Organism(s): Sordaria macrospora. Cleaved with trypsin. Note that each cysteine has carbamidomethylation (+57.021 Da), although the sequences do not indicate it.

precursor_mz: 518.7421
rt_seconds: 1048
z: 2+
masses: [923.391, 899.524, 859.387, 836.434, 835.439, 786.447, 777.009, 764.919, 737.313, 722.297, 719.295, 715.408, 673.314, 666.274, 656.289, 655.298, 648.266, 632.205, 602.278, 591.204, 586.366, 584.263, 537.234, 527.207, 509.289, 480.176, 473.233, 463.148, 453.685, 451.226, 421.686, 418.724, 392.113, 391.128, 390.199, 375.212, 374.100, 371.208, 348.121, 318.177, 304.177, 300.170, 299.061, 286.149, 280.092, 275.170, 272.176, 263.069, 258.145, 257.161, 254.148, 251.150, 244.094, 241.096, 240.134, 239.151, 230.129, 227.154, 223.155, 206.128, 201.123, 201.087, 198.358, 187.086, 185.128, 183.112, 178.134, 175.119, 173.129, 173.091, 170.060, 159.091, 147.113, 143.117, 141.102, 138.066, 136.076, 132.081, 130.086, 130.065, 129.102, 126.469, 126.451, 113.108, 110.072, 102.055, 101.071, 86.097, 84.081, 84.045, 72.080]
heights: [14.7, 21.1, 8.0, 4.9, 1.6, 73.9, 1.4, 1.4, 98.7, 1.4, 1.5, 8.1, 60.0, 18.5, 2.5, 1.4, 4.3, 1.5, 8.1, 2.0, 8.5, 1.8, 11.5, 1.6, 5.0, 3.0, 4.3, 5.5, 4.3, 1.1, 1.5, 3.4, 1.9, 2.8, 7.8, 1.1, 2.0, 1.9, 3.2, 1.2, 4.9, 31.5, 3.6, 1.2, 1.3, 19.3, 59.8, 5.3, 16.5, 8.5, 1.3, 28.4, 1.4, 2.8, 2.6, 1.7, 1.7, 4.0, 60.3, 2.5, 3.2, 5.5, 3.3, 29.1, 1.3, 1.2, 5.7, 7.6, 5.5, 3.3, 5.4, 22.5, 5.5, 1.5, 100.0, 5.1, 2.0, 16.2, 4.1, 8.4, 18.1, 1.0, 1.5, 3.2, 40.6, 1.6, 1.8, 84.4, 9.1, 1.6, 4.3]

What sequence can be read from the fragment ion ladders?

Given a precursor m/z of 518.7421 and a charge of 2+, the neutral mass equals 1035.470 Da.

The y-ion series, read from the C-terminus, with a start of 19.018 (water plus a proton):
y1 147.113: +128.095 = K
y2 275.170: +128.057 = Q
y3 390.199: +115.029 = D
y4 537.234: +147.035 = M(+15.99)
y5 666.274: +129.040 = E
y6 737.313: +71.039 = A
y7 923.391: +186.078 = W
Whole peptide (MH+) minus the last y ion: 113.09 = L/I

The b series is read from the N-terminus and starts from a proton (1.007):
b2 300.170: +299.163 = maybe L/I + W; order not shown
b3 371.208: +71.038 = A

Result: LWAEM[Oxidation]DQK, 1035.470 Da (calculated). The masses do not tell L from I, so that choice is not read from the ladders.

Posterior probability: 0.99
Peak annotations:
y6: 737.313
immonium L/I: 86.097
y6-CH4SO: 673.314
a2: 272.176
b2: 300.170
immonium W: 159.091
y2: 275.170
y5: 666.274
y1-H2O: 129.102
y2-NH3: 258.145
y7: 923.391
y4: 537.234
immonium K-NH3: 84.081
y2-H2O: 257.161
y5-CH4SO: 602.278
y3: 390.199
y1: 147.113
int. AEM[Oxidation]D: 463.148
y7-NH3++: 453.685
y4-CH4SO: 473.233
y5-H2O: 648.266
y1-NH3: 130.086
int. AEM[Oxidation]: 348.121
int. M[Oxidation]DQ: 391.128
int. EM[Oxidation]D-H2O: 374.100
b3: 371.208
int. EM[Oxidation]D: 392.113
immonium Q: 101.071
immonium E: 102.055
immonium E-H2O: 84.045